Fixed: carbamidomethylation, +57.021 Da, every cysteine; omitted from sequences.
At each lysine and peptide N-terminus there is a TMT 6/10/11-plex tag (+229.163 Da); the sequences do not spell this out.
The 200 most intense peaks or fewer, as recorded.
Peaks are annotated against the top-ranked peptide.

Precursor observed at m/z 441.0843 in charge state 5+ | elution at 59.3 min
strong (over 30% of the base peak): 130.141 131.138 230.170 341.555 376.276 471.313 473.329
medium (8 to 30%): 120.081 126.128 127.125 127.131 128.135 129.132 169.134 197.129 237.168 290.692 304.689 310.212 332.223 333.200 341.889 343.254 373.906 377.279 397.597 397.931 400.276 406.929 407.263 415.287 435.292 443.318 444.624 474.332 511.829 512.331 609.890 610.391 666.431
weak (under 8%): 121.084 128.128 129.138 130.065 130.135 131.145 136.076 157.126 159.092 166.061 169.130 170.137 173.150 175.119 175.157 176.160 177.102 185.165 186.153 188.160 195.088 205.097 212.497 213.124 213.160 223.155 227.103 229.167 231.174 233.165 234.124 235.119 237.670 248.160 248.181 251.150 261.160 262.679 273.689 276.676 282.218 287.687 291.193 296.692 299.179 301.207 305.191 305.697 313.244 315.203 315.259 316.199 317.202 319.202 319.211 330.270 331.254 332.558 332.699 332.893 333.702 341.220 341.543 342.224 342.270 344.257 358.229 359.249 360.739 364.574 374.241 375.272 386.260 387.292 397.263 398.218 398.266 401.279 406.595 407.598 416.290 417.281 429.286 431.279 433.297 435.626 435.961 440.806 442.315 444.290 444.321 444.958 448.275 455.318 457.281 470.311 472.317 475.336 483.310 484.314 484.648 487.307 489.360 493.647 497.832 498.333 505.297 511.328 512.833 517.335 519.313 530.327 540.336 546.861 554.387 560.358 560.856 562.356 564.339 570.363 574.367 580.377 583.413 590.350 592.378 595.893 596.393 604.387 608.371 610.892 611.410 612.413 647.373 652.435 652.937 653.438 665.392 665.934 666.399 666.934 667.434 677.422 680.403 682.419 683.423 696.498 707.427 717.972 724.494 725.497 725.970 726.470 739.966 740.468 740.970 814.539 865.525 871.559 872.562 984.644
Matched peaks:
- 376.276: y1+ +K
- 473.329: y2+ +P
- 237.168: y2++
- 305.697: y3++ +H
- 343.254: b1+ +I
- 400.276: b2+ +G
- 471.313: b3+ +A
- 608.371: b4+ +H
- 304.689: b4++
- 665.392: b5+ +G
- 333.200: b5++
- 511.829: b6++ +K
- 341.555: b6+++
- 560.358: b7++ +P
- 373.906: b7+++
- 609.890: b8++ +V
- 406.929: b8+++
- 666.431: b9++ +I
- 444.624: b9+++
- 739.966: b10++ +F
- 493.647: b10+++
- 359.249: y1-NH3+
- 455.318: y2-H2O+
- 592.378: y3-H2O+
- 315.259: a1+
- 443.318: a3+
- 580.377: a4+
- 169.134: int PV-CO
- 185.165: int VI-CO
- 195.088: int HG
- 197.129: int PV
- 213.160: int VI
- 223.155: int LH-CO
- 233.165: int IF-CO
- 235.119: int HP
- 251.150: int LH
- 261.160: int IF
- 310.212: int PVI
- 374.241: int IFL
- 387.292: int GK-CO
- 398.218: int FLH
- 415.287: int GK
- 457.281: int PVIF
- 554.387: int KPV
- 570.363: int PVIFL
- 611.410: int GKPV
- 707.427: int PVIFLH
- 120.081: F immonium
- 230.170: intact tag
- 126.128: reporter ion
- 127.125: reporter ion
- 127.131: reporter ion
- 128.128: reporter ion
- 128.135: reporter ion
- 129.132: reporter ion
- 129.138: reporter ion
- 130.135: reporter ion
- 130.141: reporter ion
- 131.138: reporter ion
- 131.145: reporter ion
- 121.084: F immonium 13C
- 170.137: int PV-CO 13C
- 231.174: intact tag 13C
- 237.670: y2++ 13C
- 305.191: b4++ 13C
- 333.702: b5++ 13C
- 341.889: b6+++ 13C
- 342.224: b6+++ 13C2
- 344.257: b1+ 13C
- 377.279: y1+ 13C
- 401.279: b2+ 13C
- 407.263: b8+++ 13C
- 407.598: b8+++ 13C2
- 416.290: int GK 13C
- 444.321: a3+ 13C
- 444.958: b9+++ 13C
- 472.317: b3+ 13C
- 474.332: y2+ 13C
- 475.336: y2+ 13C2
- 512.331: b6++ 13C
- 512.833: b6++ 13C2
- 610.391: b8++ 13C
- 610.892: b8++ 13C2
- 612.413: int GKPV 13C
- 666.934: b9++ 13C
- 667.434: b9++ 13C2
- 740.468: b10++ 13C
- 740.970: b10++ 13C2
Proposed peptide: IGAHGKPVIFLHPK
Certainty: confident
Other contenders: none
PTMs: only the fixed ones | Calculated mass: 2200.3817 Da | Error: +1.6 ppm | Bond coverage: 13 of 13 | Protein's organism: Mus musculus | Residues whose order the peaks leave open: none
Probably co-isolated: AFAAGADIK (3+, m/z 441.27): b2+ 448.275, y2+ 489.360, b3+ 519.313, b4+ 590.350, y3+ 604.387, b5+ 647.373

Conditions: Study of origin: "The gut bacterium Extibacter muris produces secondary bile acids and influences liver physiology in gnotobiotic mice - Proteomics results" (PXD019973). This sample is of Mus musculus origin. Recorded for this sample: material: liver. Protein digestion was performed with trypsin. Measurements were performed with Q Exactive HF as the instrument.